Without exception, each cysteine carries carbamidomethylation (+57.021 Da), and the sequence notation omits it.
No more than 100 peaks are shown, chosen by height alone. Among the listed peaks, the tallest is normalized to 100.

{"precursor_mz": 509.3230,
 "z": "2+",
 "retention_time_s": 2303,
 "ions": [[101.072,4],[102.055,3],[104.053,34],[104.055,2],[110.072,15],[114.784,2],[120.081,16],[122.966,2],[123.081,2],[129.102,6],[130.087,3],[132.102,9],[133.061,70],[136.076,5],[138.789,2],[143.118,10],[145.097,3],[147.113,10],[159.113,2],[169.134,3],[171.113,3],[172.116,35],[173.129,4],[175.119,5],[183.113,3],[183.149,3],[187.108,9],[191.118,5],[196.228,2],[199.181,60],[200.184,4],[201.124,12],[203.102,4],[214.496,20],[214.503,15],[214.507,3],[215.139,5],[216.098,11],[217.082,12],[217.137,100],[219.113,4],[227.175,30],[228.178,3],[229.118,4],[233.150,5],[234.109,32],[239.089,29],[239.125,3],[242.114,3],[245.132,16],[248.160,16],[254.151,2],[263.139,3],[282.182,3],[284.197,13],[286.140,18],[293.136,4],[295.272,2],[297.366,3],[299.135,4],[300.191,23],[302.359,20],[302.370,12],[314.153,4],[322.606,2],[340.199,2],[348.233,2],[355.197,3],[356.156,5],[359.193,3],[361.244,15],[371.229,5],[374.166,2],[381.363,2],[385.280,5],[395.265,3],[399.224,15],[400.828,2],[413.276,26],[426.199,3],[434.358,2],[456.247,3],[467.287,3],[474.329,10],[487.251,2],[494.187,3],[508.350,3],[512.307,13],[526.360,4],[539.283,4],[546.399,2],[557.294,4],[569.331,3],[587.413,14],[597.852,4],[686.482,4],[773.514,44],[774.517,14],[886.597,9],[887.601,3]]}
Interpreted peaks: {"104.053": "imm. M", "129.102": "y(1)-H2O", "130.087": "y(1)-NH3", "147.113": "y(1)", "217.137": "a(2)", "245.132": "b(2)", "248.160": "y(2)", "282.182": "int. LSV-H2O", "300.191": "int. LSV", "314.153": "b(3)-H2O", "361.244": "y(3)", "413.276": "int. LSVI", "474.329": "y(4)", "587.413": "y(5)", "686.482": "y(6)", "773.514": "y(7)", "774.517": "y(7) M+1", "886.597": "y(8)", "887.601": "y(8) M+1"}
Likeliest peptide: MLSVIIITK
Confidence: 99%
Bonds covered: 8 of 8 | Stretches of unproven order: none

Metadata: The sample was taken from Legionella pneumophila. The proteins were cleaved with trypsin. Precursors were fragmented using HCD; instrument: Q Exactive.